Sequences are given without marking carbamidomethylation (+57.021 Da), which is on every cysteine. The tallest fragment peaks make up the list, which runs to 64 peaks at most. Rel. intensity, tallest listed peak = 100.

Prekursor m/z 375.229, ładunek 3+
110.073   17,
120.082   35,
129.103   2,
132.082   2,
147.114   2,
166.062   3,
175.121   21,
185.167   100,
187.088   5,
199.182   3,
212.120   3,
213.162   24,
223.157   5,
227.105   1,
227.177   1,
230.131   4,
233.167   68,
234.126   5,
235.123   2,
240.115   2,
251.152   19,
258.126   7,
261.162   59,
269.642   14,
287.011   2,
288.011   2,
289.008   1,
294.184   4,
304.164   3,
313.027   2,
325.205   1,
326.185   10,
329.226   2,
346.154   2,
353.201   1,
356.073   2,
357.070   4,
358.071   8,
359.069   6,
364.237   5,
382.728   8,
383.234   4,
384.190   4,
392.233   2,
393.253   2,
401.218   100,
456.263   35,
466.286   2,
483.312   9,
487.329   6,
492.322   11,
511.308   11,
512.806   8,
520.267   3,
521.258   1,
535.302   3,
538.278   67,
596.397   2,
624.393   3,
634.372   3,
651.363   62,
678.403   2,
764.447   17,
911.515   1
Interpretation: VLFLLHPER - 99%
Mods: none
Chemical formula: C54H86N14O12
Theoretical neutral mass: 1122.6550 Da
Share of listed intensity explained: 86%
Bond coverage: 8 of 8
Organism: Homo sapiens
Residues whose order the peaks leave open: none
Interpreted peaks:
a2	185.167
y3	401.218
LF-CO internal	233.167
y4	538.278
y5	651.363
LF internal	261.162
y7²⁺	456.263
imm. F	120.082
b2	213.162
y1	175.121
LH internal	251.152
imm. H	110.073
y6	764.447
y4²⁺	269.642
FLLH internal	511.308
y5²⁺	326.185
y6²⁺	382.728
y8²⁺	512.806
LFLL internal	487.329
LH-CO internal	223.157
LLH internal	364.237
y3-NH3	384.190
LL-CO internal	199.182
y4-H2O	520.267
y2	304.164
HP internal	235.123
y7	911.515
LL internal	227.177
PE internal	227.105

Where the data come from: The sample was taken from Homo sapiens. The protease here was trypsin. These are HCD spectra.